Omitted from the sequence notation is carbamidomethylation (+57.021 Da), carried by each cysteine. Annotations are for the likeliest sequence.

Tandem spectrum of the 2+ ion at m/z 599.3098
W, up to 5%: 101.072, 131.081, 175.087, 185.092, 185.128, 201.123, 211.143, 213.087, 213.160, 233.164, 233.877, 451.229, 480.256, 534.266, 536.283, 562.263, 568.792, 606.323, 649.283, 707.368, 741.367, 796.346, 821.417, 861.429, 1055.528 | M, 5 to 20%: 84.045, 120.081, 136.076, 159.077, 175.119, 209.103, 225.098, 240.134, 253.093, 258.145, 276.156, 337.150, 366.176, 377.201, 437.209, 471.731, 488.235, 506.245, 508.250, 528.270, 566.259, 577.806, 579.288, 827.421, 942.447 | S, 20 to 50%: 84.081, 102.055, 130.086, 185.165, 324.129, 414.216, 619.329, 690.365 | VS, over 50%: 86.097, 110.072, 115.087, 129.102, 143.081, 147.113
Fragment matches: 147.113 y1 +K, 276.156 y2 +E, 377.201 y3 +T, 506.245 y4 +E, 619.329 y5 +I, 690.365 y6 +A, 827.421 y7 +H, 414.216 y7^2+, 942.447 y8 +D, 471.731 y8^2+, 1055.528 y9 +I, 528.270 y9^2+, 143.081 b1 +(carb)-V, 508.250 b4 +IDH, 579.288 b5 +A, 821.417 b7 +IE, 129.102 y1-H2O, 130.086 y1-NH3, 258.145 y2-H2O, 488.235 y4-H2O, 115.087 a1, 480.256 a4, 185.128 int AI, 209.103 int HA, 225.098 int DH-CO, 253.093 int DH, 324.129 int DHA, 366.176 int IDH, 451.229 int HAIE, 84.045 immonium E-H2O, 84.081 immonium K-NH3, 86.097 immonium L/I, 102.055 immonium E, 110.072 immonium H
Candidate: (carb)-VIDHAIETEK
ID confidence: secure
PTMs: carbamylation on the N-terminus
Chemical formula: C51H84N14O19
Calculated mass: 1196.6037 Da
Precursor mass error: +1.1 ppm
Explained intensity: 80%
Cleavages seen: 9 of 9
Protein: Spectrin beta chain, erythrocytic (SPTB, P11277)
Order taken from the database: none

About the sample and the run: Origin (species): Homo sapiens. Experimental condition: material: lung tissue; clinical group: adjacent non-tumor lung; method: label-free LC-MS/MS, Q Exactive, basic reversed-phase fractionation; fraction: bRPLC fraction 01. The proteins underwent trypsin digestion. Ion dissociation was performed by HCD.